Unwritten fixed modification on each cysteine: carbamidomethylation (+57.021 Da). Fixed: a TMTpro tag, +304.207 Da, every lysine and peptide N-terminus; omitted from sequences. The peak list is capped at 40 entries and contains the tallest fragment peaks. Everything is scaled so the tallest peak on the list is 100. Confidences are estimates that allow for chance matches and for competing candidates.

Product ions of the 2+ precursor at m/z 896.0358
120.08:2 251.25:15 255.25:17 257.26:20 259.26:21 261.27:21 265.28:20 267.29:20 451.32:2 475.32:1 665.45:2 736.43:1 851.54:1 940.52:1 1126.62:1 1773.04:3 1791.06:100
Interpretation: GIFNGFSVTLK (90%)
PTMs: only the fixed ones
Precursor error: -1.0 ppm
Explained intensity: 45%
Backbone bonds with an ion: 5 of 10
Measured neutral mass: 1790.057 Da
Explained peaks: 451.32 (y1) | 665.45 (y3) | 851.54 (y5) | 475.32 (b2) | 736.43 (b4) | 940.52 (b6) | 1126.62 (b8) | 1791.06 (p) | 120.08 (imm F)

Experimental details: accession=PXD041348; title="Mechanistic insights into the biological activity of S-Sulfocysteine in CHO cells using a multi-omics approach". organism=Cricetulus griseus. Experimental condition: run type: fraction series; strain: CHO-K1 GS; material: cells; extract: tryptic peptides, high pH reversed-phase fraction; fraction: fraction 4. Protein digestion was performed with trypsin. The mass spectrometer was timsTOF Pro.